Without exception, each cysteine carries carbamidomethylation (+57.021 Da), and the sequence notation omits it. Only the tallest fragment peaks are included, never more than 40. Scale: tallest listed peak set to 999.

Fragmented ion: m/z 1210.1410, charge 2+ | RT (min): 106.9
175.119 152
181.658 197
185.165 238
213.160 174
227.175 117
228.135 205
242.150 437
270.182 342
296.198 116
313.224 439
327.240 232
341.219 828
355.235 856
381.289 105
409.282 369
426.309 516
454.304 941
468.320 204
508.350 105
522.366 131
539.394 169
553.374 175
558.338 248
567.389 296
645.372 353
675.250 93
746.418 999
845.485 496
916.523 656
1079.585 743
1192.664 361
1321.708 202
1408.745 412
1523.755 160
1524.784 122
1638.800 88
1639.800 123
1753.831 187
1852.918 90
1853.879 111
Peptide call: LVGALIVDDDSELYAVTSGGGVIR
Certainty: firm, 99%
Modified residues: none; Chemical formula: C106H175N27O37; Calculated monoisotopic mass: 2418.2642 Da; Precursor mass error: +1.3 ppm; Explained intensity: 83%; Cleavages seen: 17 of 23; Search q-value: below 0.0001; Protein match: DNA gyrase subunit A (gyrA, P9WG47); Location: 762-785; Neutral mass: 2418.267 Da; Residues the ladder does not order: L1-V2, G19-I23
Peaks accounted for:
746.418	y8
454.304	b5
355.235	internal-GALI
341.219	b4
1079.585	y11
916.523	y10
426.309	a5
845.485	y9
313.224	a4
242.150	internal-GAL
1408.745	y14
1192.664	y12
645.372	y7
270.182	b3
567.389	b6
558.338	y6
185.165	a2
228.135	internal-VGA
1321.708	y13
1753.831	y17
213.160	b2
539.394	a6
175.119	y1
1639.800	y16 iso1
227.175	internal-LI
1638.800	y16

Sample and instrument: Species sampled: Mycobacterium tuberculosis H37Rv. Digested with trypsin. Recorded on Orbitrap Eclipse.